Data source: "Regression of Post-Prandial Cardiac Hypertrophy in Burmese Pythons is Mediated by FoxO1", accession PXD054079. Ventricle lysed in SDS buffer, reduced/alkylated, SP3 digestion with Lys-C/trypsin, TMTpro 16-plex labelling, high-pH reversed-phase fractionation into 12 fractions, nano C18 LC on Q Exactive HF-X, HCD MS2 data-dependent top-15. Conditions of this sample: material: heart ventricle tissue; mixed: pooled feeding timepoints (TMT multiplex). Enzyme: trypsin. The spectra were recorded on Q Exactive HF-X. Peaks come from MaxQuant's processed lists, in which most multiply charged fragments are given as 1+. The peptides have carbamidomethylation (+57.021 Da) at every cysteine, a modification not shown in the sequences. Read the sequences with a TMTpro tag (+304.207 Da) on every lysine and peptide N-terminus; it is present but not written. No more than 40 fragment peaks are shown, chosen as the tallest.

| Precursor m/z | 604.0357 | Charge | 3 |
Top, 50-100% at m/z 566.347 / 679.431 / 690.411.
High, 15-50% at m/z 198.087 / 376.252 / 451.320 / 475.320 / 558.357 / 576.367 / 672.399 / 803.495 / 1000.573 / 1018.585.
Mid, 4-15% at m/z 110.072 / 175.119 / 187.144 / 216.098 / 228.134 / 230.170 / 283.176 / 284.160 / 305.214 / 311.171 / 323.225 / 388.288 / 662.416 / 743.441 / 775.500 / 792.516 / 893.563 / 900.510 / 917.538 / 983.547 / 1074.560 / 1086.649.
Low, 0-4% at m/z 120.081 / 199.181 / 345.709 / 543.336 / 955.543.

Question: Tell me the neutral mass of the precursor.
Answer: Applying (m/z − 1.00728) × 3 yields 1809.085 Da.

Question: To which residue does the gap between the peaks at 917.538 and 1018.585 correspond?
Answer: The residue mass of threonine (T) is 101.048, which matches the gap of 101.047.

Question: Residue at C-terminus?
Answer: Lysine (K)

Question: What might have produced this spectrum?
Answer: AVTNINTLLDK (99%)

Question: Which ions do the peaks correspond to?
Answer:
198.087: internal TN-H2O
216.098: internal TN
228.134: internal NI
305.214: tag ion
376.252: b1
451.320: y1
475.320: b2
558.357: b3-H2O
566.347: y2
576.367: b3
662.416: a4
672.399: b4-H2O
679.431: y3
690.411: b4
775.500: a5
792.516: y4
803.495: b5
893.563: y5
900.510: b6-NH3
917.538: b6
1000.573: b7-H2O
1018.585: b7